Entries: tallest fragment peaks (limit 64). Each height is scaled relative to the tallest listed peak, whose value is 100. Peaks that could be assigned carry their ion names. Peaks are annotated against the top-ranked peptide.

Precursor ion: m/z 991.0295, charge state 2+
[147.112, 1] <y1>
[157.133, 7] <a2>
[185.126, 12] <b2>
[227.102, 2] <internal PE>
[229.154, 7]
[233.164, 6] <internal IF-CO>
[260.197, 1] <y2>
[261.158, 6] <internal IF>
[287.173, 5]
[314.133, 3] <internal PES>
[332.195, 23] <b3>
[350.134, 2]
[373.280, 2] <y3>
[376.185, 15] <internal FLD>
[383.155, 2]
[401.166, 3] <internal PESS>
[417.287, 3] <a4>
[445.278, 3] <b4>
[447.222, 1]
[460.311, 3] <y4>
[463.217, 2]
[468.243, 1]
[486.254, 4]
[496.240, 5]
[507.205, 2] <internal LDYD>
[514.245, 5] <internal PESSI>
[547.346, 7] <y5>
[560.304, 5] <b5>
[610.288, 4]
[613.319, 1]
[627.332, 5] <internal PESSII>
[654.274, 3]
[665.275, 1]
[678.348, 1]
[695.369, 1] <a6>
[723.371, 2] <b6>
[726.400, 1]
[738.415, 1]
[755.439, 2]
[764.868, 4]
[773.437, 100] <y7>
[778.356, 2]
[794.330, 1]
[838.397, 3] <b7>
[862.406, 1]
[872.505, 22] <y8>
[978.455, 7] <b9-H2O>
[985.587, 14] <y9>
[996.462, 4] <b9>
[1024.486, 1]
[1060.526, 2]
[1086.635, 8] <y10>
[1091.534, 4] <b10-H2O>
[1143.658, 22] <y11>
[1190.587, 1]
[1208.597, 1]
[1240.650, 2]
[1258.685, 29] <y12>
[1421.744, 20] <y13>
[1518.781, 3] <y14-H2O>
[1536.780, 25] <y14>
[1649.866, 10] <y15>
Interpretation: AIFLDYDGTLVPESSIIK
Est. probability: 0.99
Mods: none | Formula: C92H145N19O29 | Share of listed intensity explained: 87% | Order not shown by the fragments: A1-I2, P12-E13

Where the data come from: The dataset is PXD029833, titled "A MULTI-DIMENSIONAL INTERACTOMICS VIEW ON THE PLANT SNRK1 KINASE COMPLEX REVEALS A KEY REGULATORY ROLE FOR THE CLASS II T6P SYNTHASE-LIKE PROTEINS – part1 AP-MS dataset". The sample is from Arabidopsis thaliana. The protease used was trypsin.